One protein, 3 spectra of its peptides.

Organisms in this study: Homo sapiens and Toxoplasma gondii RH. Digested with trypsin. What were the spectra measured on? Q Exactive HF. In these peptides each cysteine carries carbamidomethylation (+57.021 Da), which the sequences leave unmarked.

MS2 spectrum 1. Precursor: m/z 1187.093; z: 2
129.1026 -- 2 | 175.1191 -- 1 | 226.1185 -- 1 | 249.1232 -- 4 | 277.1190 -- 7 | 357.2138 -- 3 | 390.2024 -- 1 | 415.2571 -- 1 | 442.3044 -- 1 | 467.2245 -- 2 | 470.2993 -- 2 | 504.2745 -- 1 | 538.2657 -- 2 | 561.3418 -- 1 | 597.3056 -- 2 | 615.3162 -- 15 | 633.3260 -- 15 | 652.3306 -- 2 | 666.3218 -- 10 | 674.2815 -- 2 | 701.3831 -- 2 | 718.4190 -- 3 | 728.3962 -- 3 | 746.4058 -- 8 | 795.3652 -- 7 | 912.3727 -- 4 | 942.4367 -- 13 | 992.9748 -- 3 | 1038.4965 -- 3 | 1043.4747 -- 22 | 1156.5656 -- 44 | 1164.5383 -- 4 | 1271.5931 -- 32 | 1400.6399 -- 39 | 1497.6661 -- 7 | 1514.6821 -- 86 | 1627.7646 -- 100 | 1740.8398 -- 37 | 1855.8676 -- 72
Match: EFIKDILNEDLTFEQAYER (0.99)
Explained peaks: y1 175.12, a2 249.12, b2 277.12, internal-IKD 357.21, b3 390.20, y3 467.22, internal-IKDI 470.30, y4 538.27, b5-H2O 615.32, b5 633.33, y5 666.32, a6 718.42, b6-H2O 728.40, b6 746.41, y6 795.37, y7 942.44, y8 1043.47, y9 1156.57, y10 1271.59, y11 1400.64, y12-NH3 1497.67, y12 1514.68, y13 1627.76, y14 1740.84, y15 1855.87

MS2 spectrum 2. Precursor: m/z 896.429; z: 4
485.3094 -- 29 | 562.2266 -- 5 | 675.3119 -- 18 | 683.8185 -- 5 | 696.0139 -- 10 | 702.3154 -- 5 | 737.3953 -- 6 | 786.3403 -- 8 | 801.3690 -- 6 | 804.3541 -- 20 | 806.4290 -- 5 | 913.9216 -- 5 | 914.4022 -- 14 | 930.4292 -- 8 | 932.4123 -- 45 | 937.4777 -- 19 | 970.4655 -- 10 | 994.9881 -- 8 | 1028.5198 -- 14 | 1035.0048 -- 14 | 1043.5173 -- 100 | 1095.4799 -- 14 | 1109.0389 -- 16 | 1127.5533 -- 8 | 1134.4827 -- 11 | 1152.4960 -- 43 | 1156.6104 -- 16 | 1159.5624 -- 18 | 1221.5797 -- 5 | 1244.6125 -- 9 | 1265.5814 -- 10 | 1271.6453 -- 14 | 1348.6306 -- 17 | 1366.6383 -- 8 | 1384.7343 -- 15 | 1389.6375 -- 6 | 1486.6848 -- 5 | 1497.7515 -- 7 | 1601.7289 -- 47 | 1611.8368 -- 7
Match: HPDDPLEQYGLTMPDFDNLLDKYQHDPQIK (0.99)
Explained peaks: y4 485.31, b5 562.23, b6 675.31, b12(2+) 683.82, y17(3+) 696.01, internal-PDFDNL 702.32, y6 737.40, b7-H2O 786.34, b7 804.35, y13(2+) 806.43, b8-H2O 914.40, b8 932.41, y15(2+) 937.48, y16(2+) 994.99, y8 1028.52, y17-NH3(2+) 1035.00, y17(2+) 1043.52, b9 1095.48, y18(2+) 1109.04, b10-H2O 1134.48, b10 1152.50, y9 1156.61, y19(2+) 1159.56, y21(2+) 1244.61, b11 1265.58, y10 1271.65, b12-H2O 1348.63, b12 1366.64, y11 1384.73

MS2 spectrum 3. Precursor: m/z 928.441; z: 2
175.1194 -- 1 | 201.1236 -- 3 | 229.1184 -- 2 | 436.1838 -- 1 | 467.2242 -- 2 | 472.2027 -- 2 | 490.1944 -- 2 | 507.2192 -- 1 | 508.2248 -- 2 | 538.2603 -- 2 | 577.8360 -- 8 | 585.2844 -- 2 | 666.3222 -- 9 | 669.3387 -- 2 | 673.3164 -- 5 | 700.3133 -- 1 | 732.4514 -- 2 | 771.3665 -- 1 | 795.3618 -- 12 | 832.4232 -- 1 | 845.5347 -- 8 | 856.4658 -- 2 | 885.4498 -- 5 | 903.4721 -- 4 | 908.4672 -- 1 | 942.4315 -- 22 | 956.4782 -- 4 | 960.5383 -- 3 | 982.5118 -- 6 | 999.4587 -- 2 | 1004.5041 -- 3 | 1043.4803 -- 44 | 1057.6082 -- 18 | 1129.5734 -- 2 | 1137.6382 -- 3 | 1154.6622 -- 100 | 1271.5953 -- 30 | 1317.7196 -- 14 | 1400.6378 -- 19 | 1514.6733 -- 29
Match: DILNEDLTFEQAYER (0.99)
Explained peaks: y1 175.12, a2 201.12, b2 229.12, y3 467.22, internal-LNED 472.20, y4 538.26, b5 585.28, y5 666.32, b6 700.31, y6 795.36, y7 942.43, y8 1043.48, y10 1271.60, y11 1400.64, y12 1514.67

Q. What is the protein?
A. Uncharacterized protein (BN1205_030370, B9PZT0, Toxoplasma gondii).

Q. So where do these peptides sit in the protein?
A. EFIKDILNEDLTFEQAYER (72-90), DILNEDLTFEQAYER (76-90), HPDDPLEQYGLTMPDFDNLLDKYQHDPQIK (95-124).

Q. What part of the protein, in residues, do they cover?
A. 20% (49 of 244 residues).